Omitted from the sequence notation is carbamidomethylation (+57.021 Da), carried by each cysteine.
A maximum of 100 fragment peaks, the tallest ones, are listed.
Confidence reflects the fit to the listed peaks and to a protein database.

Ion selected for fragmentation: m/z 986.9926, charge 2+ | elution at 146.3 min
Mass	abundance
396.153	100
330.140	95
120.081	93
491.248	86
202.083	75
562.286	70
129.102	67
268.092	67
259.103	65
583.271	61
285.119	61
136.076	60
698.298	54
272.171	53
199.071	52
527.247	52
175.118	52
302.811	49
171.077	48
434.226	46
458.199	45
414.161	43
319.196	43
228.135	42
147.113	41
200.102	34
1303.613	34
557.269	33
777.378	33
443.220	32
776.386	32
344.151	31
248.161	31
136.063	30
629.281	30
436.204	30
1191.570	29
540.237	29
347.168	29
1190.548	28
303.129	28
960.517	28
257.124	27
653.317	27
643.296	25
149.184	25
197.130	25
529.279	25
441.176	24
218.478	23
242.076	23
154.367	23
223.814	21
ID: NSGAQVIIADIDDVAGN[Deamidated]ATK
Confidence in the match: confident, 98%
Elemental formula: C82H137N23O33 | Calculated mass: 1971.9749 Da | Bond coverage: 13 of 19 | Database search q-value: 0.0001 | Observed mass: 1971.971 Da
Fragment assignments:
330.140 → b4
491.248 → y5
202.083 → b2
562.286 → y6
129.102 → y1-H2O
259.103 → b3
434.226 → y4
458.199 → b5
319.196 → y3
228.135 → internal VAG
147.113 → y1
557.269 → b6
776.386 → y8
248.161 → y2
540.237 → b6-NH3
1190.548 → y12
257.124 → internal GAQ
653.317 → b7-NH3
441.176 → b5-NH3
242.076 → b3-NH3

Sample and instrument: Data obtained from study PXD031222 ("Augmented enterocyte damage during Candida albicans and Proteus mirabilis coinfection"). Species listed for the study: Candida albicans and Proteus mirabilis HI4320. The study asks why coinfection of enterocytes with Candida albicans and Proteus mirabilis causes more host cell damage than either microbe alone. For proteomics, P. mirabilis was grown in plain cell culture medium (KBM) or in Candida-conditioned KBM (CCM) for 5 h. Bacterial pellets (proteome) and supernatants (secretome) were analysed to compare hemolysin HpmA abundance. Conditions of this sample: strain: HI4320; medium: KBM cell culture medium; treatment: none (unconditioned medium); time: 5 h. Protein digestion was performed with trypsin. These spectra were measured on Q Exactive HF.